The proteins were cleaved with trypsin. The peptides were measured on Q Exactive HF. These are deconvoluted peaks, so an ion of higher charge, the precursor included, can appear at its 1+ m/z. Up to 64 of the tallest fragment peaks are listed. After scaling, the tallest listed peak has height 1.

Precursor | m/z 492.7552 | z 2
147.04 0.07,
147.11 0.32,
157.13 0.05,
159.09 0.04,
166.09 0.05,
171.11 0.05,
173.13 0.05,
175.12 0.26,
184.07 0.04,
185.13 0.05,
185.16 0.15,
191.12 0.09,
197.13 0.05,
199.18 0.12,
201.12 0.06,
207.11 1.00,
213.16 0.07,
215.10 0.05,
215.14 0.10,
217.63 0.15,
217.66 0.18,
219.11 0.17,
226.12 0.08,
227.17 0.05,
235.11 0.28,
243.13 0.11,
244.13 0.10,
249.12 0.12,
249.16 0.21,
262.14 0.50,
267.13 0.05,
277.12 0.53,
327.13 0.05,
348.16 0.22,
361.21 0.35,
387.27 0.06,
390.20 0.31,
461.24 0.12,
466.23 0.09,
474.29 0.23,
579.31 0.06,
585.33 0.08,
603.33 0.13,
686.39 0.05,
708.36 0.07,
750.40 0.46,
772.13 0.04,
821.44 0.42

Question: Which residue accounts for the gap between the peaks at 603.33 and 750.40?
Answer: A residue mass of 147.07, that of phenylalanine (F), matches the observed gap of 147.07.

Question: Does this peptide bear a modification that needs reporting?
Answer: No.

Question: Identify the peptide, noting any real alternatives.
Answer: YAFELVDK
Est. probability: 99%

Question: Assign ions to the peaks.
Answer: a2+ at 207.11; FE internal at 277.12; y2+ at 262.14; y6+ at 750.40; y7+ at 821.44; y3+ at 361.21; y1+ at 147.11; FEL internal at 390.20; b2+ at 235.11; y4+ at 474.29; AFE internal at 348.16; AF internal at 219.11; LV-CO internal at 185.16; y5+ at 603.33; AFEL internal at 461.24; FE-CO internal at 249.12; EL internal at 243.13; y2-H2O+ at 244.13; EL-CO internal at 215.14; AF-CO internal at 191.12; y5-H2O+ at 585.33; LV internal at 213.16; VD internal at 215.10